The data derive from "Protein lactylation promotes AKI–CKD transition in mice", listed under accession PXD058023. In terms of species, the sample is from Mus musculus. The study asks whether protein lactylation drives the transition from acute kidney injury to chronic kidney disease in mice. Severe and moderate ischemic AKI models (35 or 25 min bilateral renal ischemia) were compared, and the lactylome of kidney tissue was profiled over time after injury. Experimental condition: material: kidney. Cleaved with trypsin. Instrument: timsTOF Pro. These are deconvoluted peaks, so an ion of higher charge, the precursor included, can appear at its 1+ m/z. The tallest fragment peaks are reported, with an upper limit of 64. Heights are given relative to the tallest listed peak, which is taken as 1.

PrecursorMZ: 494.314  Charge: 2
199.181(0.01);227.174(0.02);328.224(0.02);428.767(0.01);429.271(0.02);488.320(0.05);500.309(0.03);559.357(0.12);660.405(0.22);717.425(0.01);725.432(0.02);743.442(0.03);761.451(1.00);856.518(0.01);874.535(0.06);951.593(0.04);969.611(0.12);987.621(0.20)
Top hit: LITTALK(lac)R
Est. probability: 0.75
Other contenders: none
Measured neutral mass: 986.613 Da
Peak annotations: 488.320 -> y3 +LK(lac)R | 559.357 -> y4 +A | 660.405 -> y5 +T | 761.451 -> y6 +T | 874.535 -> y7 +I | 227.174 -> b2 +LI | 328.224 -> b3 +T | 429.271 -> b4 +T | 500.309 -> b5 +A | 743.442 -> y6-18 | 856.518 -> y7-18 | 428.767 -> y7-18^2 | 199.181 -> a2 | 987.621 -> prec